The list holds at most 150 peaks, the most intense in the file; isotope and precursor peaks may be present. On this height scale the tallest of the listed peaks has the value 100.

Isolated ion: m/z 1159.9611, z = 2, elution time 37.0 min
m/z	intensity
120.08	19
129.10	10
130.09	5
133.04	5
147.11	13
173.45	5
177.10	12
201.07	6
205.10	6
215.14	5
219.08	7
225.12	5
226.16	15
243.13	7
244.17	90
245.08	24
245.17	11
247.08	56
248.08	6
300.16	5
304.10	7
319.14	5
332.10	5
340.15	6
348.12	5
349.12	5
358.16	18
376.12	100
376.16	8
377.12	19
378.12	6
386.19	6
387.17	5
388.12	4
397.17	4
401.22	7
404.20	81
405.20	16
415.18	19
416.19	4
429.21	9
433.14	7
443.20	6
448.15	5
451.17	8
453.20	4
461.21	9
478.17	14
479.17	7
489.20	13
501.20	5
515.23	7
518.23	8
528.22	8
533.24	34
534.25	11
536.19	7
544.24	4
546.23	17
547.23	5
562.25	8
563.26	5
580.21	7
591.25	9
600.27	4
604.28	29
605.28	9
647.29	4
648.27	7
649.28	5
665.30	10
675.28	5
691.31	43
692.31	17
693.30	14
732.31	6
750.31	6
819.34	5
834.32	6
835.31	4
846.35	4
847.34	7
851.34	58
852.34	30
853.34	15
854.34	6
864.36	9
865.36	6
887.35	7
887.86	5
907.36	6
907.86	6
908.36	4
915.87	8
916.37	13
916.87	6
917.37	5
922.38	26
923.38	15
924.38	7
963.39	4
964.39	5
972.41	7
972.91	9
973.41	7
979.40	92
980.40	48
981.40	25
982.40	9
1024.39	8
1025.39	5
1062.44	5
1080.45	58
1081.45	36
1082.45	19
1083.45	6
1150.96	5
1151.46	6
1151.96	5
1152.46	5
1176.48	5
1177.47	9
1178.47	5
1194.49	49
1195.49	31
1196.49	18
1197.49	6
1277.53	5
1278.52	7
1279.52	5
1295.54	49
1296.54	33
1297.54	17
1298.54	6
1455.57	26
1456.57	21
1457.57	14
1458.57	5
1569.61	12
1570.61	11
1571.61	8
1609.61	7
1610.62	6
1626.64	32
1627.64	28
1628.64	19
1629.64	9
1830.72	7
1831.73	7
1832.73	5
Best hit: MDELGFGNC(+57.02)TNTGAC(+57.02)SAEC(+57.02)PK
Reliability: near certain, 99%
PTMs: carbamidomethylation on C9, carbamidomethylation on C15 and carbamidomethylation on C19
Chemical formula: C91H143N27O36S4
Share of listed intensity explained: 91%
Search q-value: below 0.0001
Explained peaks:
* 120.08 = Imm-F
* 129.10 = y1-H2O+
* 130.09 = y1-NH3+
* 133.04 = Imm-C(cam)
* 147.11 = y1+
* 177.10 = internal-GF-CO
* 205.10 = internal-GF
* 215.14 = internal-EL-CO
* 219.08 = a2+
* 225.12 = internal-EL-H2O
* 226.16 = y2-H2O+
* 243.13 = internal-EL
* 244.17 = y2+
* 245.08 = internal-DE
* 245.17 = y2+ isotope
* 247.08 = b2+
* 248.08 = b2+ isotope
* 300.16 = internal-ELG
* 319.14 = internal-FGN
* 332.10 = internal-GNC(+57.02)
* 340.15 = internal-DEL-H2O
* 348.12 = a3+
* 358.16 = internal-DEL
* 376.12 = b3+
* 376.16 = internal-GFGN
* 377.12 = b3+ isotope
* 386.19 = y3-H2O+
* 387.17 = y3-NH3+
* 404.20 = y3+
* 405.20 = y3+ isotope
* 415.18 = internal-DELG
* 416.19 = internal-DELG isotope
* 448.15 = internal-C(+57.02)SAE
* 461.21 = a4+
* 479.17 = internal-FGNC(+57.02)
* 489.20 = b4+
* 515.23 = y4-H2O+
* 518.23 = a5+
* 528.22 = b5-H2O+
* 533.24 = y4+
* 534.25 = y4+ isotope
* 546.23 = b5+
* 547.23 = b5+ isotope
* 604.28 = y5+
* 605.28 = y5+ isotope
* 648.27 = y12++
* 675.28 = b6-H2O+
* 691.31 = y6+
* 692.31 = y6+ isotope
* 732.31 = b7-H2O+
* 750.31 = b7+
* 834.32 = y7-NH3+
* 846.35 = b8-H2O+
* 847.34 = b8-NH3+
* 851.34 = y7+
* 852.34 = y7+ isotope
* 853.34 = y7+ 2nd isotope
* 854.34 = y7+ 3rd isotope
* 864.36 = b8+
* 865.36 = b8+ isotope
* 887.35 = y16++
* 887.86 = y16++ isotope
* 907.36 = y17-NH3++
* 907.86 = y17-NH3++ isotope
* 908.36 = y17-NH3++ 2nd isotope
* 915.87 = y17++
* 916.37 = y17++ isotope
* 916.87 = y17++ 2nd isotope
* 917.37 = y17++ 3rd isotope
* 922.38 = y8+
* 923.38 = y8+ isotope
* 924.38 = y8+ 2nd isotope
* 972.41 = y18++
* 972.91 = y18++ isotope
* 973.41 = y18++ 2nd isotope
* 979.40 = y9+
* 980.40 = y9+ isotope
* 981.40 = y9+ 2nd isotope
* 982.40 = y9+ 3rd isotope
* 1024.39 = b9+
* 1025.39 = b9+ isotope
* 1062.44 = y10-H2O+
* 1080.45 = y10+
* 1081.45 = y10+ isotope
* 1082.45 = y10+ 2nd isotope
* 1083.45 = y10+ 3rd isotope
* 1150.96 = p-H2O++
* 1151.46 = p-H2O++ isotope
* 1151.96 = p-H2O++ 2nd isotope
* 1152.46 = p-H2O++ 3rd isotope
* 1176.48 = y11-H2O+
* 1177.47 = y11-NH3+
* 1178.47 = y11-NH3+ isotope
* 1194.49 = y11+
* 1195.49 = y11+ isotope
* 1196.49 = y11+ 2nd isotope
* 1197.49 = y11+ 3rd isotope
* 1277.53 = y12-H2O+
* 1278.52 = y12-NH3+
* 1279.52 = y12-NH3+ isotope
* 1295.54 = y12+
* 1296.54 = y12+ isotope
* 1297.54 = y12+ 2nd isotope
* 1298.54 = y12+ 3rd isotope
* 1455.57 = y13+
* 1456.57 = y13+ isotope
* 1457.57 = y13+ 2nd isotope
* 1458.57 = y13+ 3rd isotope
* 1569.61 = y14+
* 1570.61 = y14+ isotope
* 1571.61 = y14+ 2nd isotope
* 1609.61 = y15-NH3+
* 1610.62 = y15-NH3+ isotope
* 1626.64 = y15+
* 1627.64 = y15+ isotope
* 1628.64 = y15+ 2nd isotope
* 1629.64 = y15+ 3rd isotope
* 1830.72 = y17+
* 1831.73 = y17+ isotope
* 1832.73 = y17+ 2nd isotope

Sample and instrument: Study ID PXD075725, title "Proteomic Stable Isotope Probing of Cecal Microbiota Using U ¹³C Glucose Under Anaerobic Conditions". Sample details: organism: mouse cecal microbiota; treatment: 100% U-13C glucose labelling; medium: deoxygenated M9 medium with 0.3 g/L sodium thioglycolate; setting: anaerobic incubation. Protein digestion was performed with trypsin. Acquisition details: instrument Orbitrap Fusion Lumos, fragmentation HCD.